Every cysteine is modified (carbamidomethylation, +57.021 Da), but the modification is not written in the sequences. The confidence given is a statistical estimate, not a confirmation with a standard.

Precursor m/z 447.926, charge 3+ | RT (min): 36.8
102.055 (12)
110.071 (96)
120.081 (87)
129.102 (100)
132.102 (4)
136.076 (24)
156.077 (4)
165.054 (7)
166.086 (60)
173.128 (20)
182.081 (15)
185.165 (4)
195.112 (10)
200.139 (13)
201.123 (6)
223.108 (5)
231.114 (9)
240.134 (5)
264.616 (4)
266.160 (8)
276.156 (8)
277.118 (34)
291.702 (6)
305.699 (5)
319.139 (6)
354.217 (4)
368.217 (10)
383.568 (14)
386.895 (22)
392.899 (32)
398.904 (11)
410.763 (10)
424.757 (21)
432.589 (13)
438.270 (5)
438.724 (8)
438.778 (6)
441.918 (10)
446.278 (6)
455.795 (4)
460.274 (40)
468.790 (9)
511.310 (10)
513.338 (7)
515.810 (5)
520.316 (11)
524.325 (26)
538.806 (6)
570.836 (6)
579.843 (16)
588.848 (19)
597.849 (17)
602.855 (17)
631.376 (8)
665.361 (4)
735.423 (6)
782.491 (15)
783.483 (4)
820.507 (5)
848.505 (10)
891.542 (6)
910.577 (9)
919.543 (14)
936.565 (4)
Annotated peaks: y_1 at 166.09, y_9²⁺ at 538.81, y_10²⁺ at 602.86, b_2 at 266.16, b_4²⁺ at 276.16, b_6 at 735.42, b_6²⁺ at 368.22, b_7 at 848.51, b_7²⁺ at 424.76, b_8 at 919.54, b_8²⁺ at 460.27, b_9²⁺ at 524.33, b_10²⁺ at 588.85, y_2-H2O at 277.12, b_9-NH3²⁺ at 515.81, b_10-H2O²⁺ at 579.84, p-H2O³⁺ at 441.92, int(AK) at 200.14, imm(E) at 102.06, imm(H) at 110.07, imm(F) at 120.08
Best hit: HKERLAIAKEF
Probability correct: 0.99
Elemental formula: C61H100N18O16
Share of listed intensity explained: 52%
Bond coverage: 8 of 10
Protein match: G-protein-signaling modulator 1 (GPSM1, Q86YR5)
Protein's organism: Homo sapiens
Precursor neutral mass: 1340.756 Da
Residues the ladder does not order: E3-R4, L5-A6

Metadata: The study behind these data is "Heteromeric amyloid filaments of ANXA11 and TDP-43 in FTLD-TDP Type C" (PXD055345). This one is from Homo sapiens. The sample: material: prefrontal cortex, sarkosyl-insoluble filament extract; clinical group: FTLD-TDP type C; extract: sarkosyl-insoluble, chymotrypsin digest; fraction: 3. Protease for the digest: chymotrypsin. Note that the data were acquired on Q Exactive Plus with HCD fragmentation.